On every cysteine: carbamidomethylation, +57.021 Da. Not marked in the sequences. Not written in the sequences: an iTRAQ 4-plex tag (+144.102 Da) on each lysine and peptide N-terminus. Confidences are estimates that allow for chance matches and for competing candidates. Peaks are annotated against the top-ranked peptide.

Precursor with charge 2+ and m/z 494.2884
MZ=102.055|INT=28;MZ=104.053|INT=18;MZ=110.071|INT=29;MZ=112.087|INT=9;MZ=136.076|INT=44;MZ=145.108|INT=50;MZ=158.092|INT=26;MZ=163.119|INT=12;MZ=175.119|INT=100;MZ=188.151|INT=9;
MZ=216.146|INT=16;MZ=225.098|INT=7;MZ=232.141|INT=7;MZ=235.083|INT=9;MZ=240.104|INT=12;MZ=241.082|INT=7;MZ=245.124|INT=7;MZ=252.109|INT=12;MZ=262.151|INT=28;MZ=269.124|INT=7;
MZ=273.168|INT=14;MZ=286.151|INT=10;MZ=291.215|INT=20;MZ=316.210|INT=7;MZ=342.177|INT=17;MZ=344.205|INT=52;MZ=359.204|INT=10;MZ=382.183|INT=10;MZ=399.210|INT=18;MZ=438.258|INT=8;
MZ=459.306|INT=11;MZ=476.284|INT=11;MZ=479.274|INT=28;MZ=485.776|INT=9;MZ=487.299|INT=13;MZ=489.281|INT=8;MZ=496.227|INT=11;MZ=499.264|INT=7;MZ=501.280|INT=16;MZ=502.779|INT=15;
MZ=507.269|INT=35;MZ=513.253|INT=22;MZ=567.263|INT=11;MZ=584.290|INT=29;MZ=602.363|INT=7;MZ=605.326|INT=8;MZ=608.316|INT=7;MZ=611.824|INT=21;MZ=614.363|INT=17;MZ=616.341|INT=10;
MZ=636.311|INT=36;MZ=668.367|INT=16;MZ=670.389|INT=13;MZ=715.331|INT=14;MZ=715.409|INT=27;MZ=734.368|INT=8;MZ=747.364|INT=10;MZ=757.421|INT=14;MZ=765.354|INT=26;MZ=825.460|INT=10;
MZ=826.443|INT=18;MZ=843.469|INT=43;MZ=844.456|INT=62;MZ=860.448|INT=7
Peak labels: y1 (175.119), y4 (487.299), y5 (616.341), y6 (715.409), b1 (273.168), b3 (501.280), b4 (614.363), y1-NH3 (158.092), y2-NH3 (286.151), b5-NH3 (668.367), p-NH3++ (485.776), immonium E (102.055), immonium R-NH3 (112.087), tag ion (145.108)
Best match: QVEIAQR [firm]
Modifications: only the fixed ones | Chemical formula: C39[13C]3H74N13[15N]O13 | Monoisotopic mass: 986.5631 Da | Precursor error: -0.8 ppm | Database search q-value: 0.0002 | From protein: Argininosuccinate synthase (Ass1, P16460) | Position in protein: 102-108 | Species: Mus musculus | Measured neutral mass: 986.562 Da | Stretches of unproven order: A5-Q6

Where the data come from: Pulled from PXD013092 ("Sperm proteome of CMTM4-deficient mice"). This sample is of Mus musculus origin. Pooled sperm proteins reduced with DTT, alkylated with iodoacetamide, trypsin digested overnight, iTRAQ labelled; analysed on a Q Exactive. Peptides were generated by digestion with trypsin. Instrument for these spectra: Q Exactive.